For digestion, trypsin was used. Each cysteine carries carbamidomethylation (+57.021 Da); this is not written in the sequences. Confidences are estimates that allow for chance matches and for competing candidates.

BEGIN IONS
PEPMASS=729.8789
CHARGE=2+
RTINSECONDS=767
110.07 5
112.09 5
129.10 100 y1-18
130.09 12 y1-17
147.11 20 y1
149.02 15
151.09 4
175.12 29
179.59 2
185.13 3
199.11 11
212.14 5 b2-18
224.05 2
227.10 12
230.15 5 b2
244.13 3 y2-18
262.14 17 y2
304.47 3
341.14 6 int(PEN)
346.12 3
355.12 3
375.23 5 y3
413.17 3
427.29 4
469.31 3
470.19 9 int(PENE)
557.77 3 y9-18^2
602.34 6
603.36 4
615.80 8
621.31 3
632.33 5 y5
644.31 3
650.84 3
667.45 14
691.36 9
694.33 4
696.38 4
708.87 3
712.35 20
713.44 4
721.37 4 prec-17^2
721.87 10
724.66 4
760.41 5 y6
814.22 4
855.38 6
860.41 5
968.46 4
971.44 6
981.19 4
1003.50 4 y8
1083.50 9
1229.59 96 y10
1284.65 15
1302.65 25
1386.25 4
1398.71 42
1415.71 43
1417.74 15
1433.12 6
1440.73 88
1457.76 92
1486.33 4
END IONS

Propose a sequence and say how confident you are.
- KTPENEKQEIDK (confidence 0.99)

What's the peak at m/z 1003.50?
m/z 1003.50 = y8; the last 8 residues (NEKQEIDK), charge 1+.

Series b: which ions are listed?
b2.